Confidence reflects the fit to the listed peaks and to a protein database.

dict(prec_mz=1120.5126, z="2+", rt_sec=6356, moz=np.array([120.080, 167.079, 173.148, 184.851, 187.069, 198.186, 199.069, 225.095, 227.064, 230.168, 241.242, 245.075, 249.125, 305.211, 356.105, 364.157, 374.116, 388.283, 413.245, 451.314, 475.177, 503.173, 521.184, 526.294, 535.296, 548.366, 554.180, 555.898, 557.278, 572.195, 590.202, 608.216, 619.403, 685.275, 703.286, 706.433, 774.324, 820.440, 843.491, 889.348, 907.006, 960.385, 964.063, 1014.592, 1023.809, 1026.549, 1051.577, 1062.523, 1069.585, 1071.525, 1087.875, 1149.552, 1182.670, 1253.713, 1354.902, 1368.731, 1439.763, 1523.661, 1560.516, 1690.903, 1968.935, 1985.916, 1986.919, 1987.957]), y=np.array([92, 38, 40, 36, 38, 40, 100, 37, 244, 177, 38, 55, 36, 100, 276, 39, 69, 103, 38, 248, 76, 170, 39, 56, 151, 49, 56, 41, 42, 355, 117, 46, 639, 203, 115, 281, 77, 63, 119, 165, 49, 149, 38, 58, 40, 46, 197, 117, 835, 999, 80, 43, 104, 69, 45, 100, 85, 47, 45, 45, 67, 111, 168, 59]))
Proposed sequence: (ac)-SDEFS(ph)LADALPEHSPAK(tmtpro)
ID confidence: fair
Competing matches: (ac)-S(ph)DEFSLADALPEHSPAK(tmtpro) (speculative)
The peaks do not settle the modification site.
Observed mass: 2239.011 Da
Matched peaks (top candidate):
y1 451.314
y3 619.403
y4 706.433
y5 843.491
y7 1069.585
y8 1182.670
y9 1253.713
y10 1368.731
y11 1439.763
b2 245.075
b3 374.116
b4 521.184
y7-H2O 1051.577
b2-H2O 227.064
b3-H2O 356.105
b4-H2O 503.173
b5-H3PO4 590.202
b6-H3PO4 703.286
b7-H3PO4 774.324
b8-H3PO4 889.348
b9-H3PO4 960.385
b14-H3PO4 1523.661
precursor-H3PO4++ 1071.525
AD internal 187.069
HS internal 225.095
PEH internal 364.157
immonium F 120.080
tag ion 305.211

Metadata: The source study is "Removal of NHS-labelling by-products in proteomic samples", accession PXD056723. Species in the dataset: Homo sapiens and Bos taurus. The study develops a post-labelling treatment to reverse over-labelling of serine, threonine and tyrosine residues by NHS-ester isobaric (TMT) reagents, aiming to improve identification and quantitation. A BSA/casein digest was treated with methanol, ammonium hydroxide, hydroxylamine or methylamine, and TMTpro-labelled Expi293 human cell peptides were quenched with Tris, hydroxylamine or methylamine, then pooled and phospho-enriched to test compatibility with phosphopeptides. Conditions of this sample: strain: Expi293; material: cell line tryptic peptides; treatment: pooled quench conditions; extract: phosphopeptide enriched (Zr IMAC); pooled channels: Tris, hydroxylamine, methylamine quench. Cleaved with trypsin. Mass spectrometer: Orbitrap Ascend. Fragmentation method: HCD.